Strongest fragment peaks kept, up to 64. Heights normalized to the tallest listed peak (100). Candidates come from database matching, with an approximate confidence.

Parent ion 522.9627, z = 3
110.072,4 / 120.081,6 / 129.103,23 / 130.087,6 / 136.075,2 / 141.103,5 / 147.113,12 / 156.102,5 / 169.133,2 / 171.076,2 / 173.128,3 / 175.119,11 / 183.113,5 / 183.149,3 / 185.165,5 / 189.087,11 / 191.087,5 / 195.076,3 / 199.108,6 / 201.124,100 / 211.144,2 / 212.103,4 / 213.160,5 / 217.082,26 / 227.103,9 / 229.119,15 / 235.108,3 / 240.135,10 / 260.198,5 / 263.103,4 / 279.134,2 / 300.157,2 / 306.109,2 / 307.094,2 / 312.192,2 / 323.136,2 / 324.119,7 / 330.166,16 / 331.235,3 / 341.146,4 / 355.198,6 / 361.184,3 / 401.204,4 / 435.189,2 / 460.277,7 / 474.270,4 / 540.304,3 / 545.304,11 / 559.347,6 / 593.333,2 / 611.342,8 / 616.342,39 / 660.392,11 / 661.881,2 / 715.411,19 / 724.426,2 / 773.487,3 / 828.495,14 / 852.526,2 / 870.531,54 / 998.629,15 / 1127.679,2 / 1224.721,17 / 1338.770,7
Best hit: DINPEKPITVEAIK (0.99)
Modifications: none; Chemical formula: C70H119N17O23; Share of listed intensity explained: 63%; Cleavages seen: 11 of 13; Source protein: Succinate dehydrogenase iron-sulfur subunit (sdhB, A0ABY3YZP7); Species: Streptomyces rimosus
Identified fragments: 147.113 -> y1 | 260.198 -> y2 | 331.235 -> y3 | 460.277 -> y4 | 559.347 -> y5 | 660.392 -> y6 | 870.531 -> y8 | 998.629 -> y9 | 1127.679 -> y10 | 1224.721 -> y11 | 1338.770 -> y12 | 229.119 -> b2 | 129.103 -> y1-H2O | 130.087 -> y1-NH3 | 852.526 -> y8-H2O | 545.304 -> b10-H2O++ | 201.124 -> a2 | 183.149 -> PI-CO internal | 199.108 -> PE-CO internal | 211.144 -> PI internal | 212.103 -> NP internal | 227.103 -> PE internal | 300.157 -> VEA internal | 312.192 -> PIT internal | 323.136 -> NPE-H2O internal | 330.166 -> TVE internal | 341.146 -> NPE internal | 355.198 -> PEK internal | 401.204 -> TVEA internal | 540.304 -> PITVE internal | 611.342 -> PITVEA internal

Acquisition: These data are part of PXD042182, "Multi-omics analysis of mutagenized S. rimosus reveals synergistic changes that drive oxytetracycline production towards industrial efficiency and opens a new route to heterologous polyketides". The sample analysed here came from Streptomyces rimosus subsp. rimosus. The sample: material: cells. The digestion used trypsin. Instrument of acquisition: Q Exactive HF. Processing: isotope clusters collapsed and converted to charge 1; other peaks left as measured.